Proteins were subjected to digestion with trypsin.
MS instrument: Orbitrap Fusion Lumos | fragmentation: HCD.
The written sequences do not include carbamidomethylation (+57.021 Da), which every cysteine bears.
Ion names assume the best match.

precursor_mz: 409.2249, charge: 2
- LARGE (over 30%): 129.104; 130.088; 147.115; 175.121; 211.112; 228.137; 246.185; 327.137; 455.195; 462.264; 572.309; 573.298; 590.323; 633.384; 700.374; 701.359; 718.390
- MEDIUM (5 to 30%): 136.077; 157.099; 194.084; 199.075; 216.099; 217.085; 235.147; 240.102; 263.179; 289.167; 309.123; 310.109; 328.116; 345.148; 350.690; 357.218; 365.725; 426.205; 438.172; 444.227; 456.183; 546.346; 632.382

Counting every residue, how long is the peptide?
A total of 7 residues.

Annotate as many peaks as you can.
y1-18: 129.104
y1-17: 130.088
y1: 147.115
internal-SE-18: 199.075
b2-17: 211.112
internal-QS: 216.099
internal-SE: 217.085
b2: 228.137
y2: 246.185
internal-QSE-18: 327.137
internal-QSE: 345.148
y6-18^2: 350.690
y3-18: 357.218
b4-17: 426.205
y4: 462.264
y5-18: 572.309
y5-17: 573.298
y5: 590.323
y6-18: 700.374
y6-17: 701.359
y6: 718.390

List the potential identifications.
1. VQQSEVK (confidence 0.95)

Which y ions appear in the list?
y1, y2, y4, y5 and y6.